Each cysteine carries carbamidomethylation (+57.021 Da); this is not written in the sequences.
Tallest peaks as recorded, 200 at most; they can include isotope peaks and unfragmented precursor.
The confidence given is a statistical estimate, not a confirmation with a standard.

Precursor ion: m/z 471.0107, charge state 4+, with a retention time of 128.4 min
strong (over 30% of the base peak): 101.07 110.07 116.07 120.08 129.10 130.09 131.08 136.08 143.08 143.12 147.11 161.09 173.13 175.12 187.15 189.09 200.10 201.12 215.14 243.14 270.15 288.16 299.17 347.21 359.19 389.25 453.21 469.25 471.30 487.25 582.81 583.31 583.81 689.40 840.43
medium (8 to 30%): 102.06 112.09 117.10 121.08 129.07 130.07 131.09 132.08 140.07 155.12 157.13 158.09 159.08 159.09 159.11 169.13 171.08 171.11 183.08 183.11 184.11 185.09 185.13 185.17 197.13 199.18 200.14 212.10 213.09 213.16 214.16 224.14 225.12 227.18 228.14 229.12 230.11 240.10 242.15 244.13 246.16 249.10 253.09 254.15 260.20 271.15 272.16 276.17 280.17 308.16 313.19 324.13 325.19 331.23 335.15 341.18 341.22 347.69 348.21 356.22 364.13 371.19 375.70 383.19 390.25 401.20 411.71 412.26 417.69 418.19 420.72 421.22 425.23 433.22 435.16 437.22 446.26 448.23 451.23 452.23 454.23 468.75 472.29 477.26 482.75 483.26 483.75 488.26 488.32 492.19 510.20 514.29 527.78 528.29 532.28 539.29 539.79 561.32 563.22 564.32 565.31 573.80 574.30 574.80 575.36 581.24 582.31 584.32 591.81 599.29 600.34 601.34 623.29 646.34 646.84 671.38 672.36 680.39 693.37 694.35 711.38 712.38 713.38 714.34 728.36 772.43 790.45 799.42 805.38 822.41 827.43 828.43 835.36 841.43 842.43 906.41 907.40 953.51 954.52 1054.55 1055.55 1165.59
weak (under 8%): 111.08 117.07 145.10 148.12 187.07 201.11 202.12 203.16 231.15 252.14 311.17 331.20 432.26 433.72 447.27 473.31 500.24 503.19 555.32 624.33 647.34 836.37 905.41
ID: STVAQLVQTLEQHDALK (99%)
Mods: none | Formula: C81H137N23O28 | Calculated mass: 1880.0003 Da | Intensity explained: 40% | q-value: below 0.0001 | Species: Candida albicans | Order taken from the database: S1-T2, Q12-H13
Ion assignments: Q immonium 101.07 | E immonium 102.06 | H immonium 110.07 | H immonium iso1 111.08 | y1-H2O 129.10 | y1-NH3 130.09 | y1-NH3 iso1 131.09 | y1 147.11 | y1 iso1 148.12 | a2 161.09 | b2-H2O 171.08 | b2 189.09 | internal TVA-H2O 254.15 | y2 260.20 | b3-H2O 270.15 | b3-H2O iso1 271.15 | internal TVA 272.16 | b3 288.16 | internal VAQ 299.17 | internal AQL 313.19 | internal HDA 324.13 | a4 331.20 | y3 331.23 | b4-H2O 341.18 | internal QLV 341.22 | y6-NH3^2 347.69 | b4 359.19 | internal LEQ 371.19 | y7-H2O^2 411.71 | internal VAQL 412.26 | y7^2 420.72 | y7^2 iso1 421.22 | internal HDAL 437.22 | y4 446.26 | y4 iso1 447.27 | y8-NH3^2 468.75 | b5-H2O 469.25 | y8^2 477.26 | b5 487.25 | b5 iso1 488.26 | internal EQHD 510.20 | y9^2 527.78 | y9^2 iso1 528.29 | y5-H2O 565.31 | y10-H2O^2 582.81 | b6-NH3 583.31 | b6-NH3 iso1 584.32 | y10^2 591.81 | b6 600.34 | b6 iso1 601.34 | y6-H2O 693.37 | y6-NH3 694.35 | y6 711.38 | y7-H2O 822.41 | y7 840.43 | y7 iso1 841.43 | y8 953.51 | y8 iso1 954.52 | y10-NH3 1165.59

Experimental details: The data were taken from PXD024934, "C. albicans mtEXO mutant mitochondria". This sample is of Candida albicans origin. Recorded for this sample: material: isolated mitochondria; extract: FASP trypsin digest. Peptides were produced with trypsin as the protease. Mass spectrometer LTQ Orbitrap Elite, fragmentation HCD.